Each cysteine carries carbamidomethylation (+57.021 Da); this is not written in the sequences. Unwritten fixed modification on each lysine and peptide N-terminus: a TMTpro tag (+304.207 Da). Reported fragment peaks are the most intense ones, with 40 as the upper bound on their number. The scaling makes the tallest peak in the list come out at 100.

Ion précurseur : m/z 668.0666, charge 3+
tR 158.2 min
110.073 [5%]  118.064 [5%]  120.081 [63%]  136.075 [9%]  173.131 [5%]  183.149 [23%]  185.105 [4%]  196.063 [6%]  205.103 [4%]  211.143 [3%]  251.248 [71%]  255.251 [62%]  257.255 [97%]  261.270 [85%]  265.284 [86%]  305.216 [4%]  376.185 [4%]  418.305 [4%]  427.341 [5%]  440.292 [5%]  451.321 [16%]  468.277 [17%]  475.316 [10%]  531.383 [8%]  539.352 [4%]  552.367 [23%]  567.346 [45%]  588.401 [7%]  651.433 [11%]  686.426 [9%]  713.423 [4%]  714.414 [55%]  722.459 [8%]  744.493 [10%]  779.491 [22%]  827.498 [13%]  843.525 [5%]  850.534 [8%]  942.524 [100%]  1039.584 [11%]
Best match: YVFLDPLAGAVTK
Assignment confidence: firm, 99%
PTMs: only the fixed ones; Molecular formula: C83[13C]14H154N16[15N]4O24; Calculated mass: 2001.1796 Da; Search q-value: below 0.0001; Neutral mass: 2001.178 Da
Matched peaks:
110.073 [5%] [unassigned]  118.064 [5%] [unassigned]  120.081 [63%] [imm(F)]  136.075 [9%] [imm(Y)]  173.131 [5%] [unassigned]  183.149 [23%] [int. PL-CO]  185.105 [4%] [unassigned]  196.063 [6%] [unassigned]  205.103 [4%] [unassigned]  211.143 [3%] [int. PL]  251.248 [71%] [unassigned]  255.251 [62%] [unassigned]  257.255 [97%] [unassigned]  261.270 [85%] [unassigned]  265.284 [86%] [unassigned]  305.216 [4%] [cleaved tag]  376.185 [4%] [int. FLD]  418.305 [4%] [unassigned]  427.341 [5%] [unassigned]  440.292 [5%] [unassigned]  451.321 [16%] [y1+]  468.277 [17%] [b1+]  475.316 [10%] [unassigned]  531.383 [8%] [unassigned]  539.352 [4%] [a2+]  552.367 [23%] [y2+]  567.346 [45%] [b2+]  588.401 [7%] [unassigned]  651.433 [11%] [y3+]  686.426 [9%] [a3+]  713.423 [4%] [unassigned]  714.414 [55%] [b3+]  722.459 [8%] [unassigned]  744.493 [10%] [unassigned]  779.491 [22%] [y5+]  827.498 [13%] [b4+]  843.525 [5%] [unassigned]  850.534 [8%] [y6+]  942.524 [100%] [b5+]  1039.584 [11%] [b6+]

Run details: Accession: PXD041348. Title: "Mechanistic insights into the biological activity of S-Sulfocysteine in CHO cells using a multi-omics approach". The sample was taken from Cricetulus griseus. Protein digestion was performed with trypsin. These spectra were measured on timsTOF Pro.